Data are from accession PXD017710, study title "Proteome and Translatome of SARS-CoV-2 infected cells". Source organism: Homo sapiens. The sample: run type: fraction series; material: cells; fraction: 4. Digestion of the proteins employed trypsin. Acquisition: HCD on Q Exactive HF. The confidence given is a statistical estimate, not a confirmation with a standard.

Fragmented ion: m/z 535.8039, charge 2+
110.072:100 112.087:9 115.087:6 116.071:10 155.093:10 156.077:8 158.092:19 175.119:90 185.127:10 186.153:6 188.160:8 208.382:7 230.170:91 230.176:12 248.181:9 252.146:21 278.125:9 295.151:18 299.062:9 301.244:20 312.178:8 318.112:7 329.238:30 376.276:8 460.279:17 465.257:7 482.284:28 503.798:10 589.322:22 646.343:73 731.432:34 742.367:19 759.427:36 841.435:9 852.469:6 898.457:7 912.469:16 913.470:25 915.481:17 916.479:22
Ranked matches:
  (tmt)-VMEGLHR | 99%
Mods: a TMT 6/10/11-plex tag on the N-terminus; Calculated mass: 1069.5905 Da; Precursor mass error: +2.5 ppm; Backbone bonds with an ion: 6 of 6; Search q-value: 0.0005; Species: Homo sapiens; Residues whose order the peaks leave open: none
Peak annotations: 175.119 y1, 312.178 y2, 482.284 y4, 742.367 y6, 329.238 b1, 460.279 b2, 589.322 b3, 646.343 b4, 759.427 b5, 158.092 y1-NH3, 295.151 y2-NH3, 465.257 y4-NH3, 301.244 a1, 731.432 a5, 318.112 internal-MEG, 110.072 immonium H, 112.087 immonium R-NH3, 230.170 cleaved tag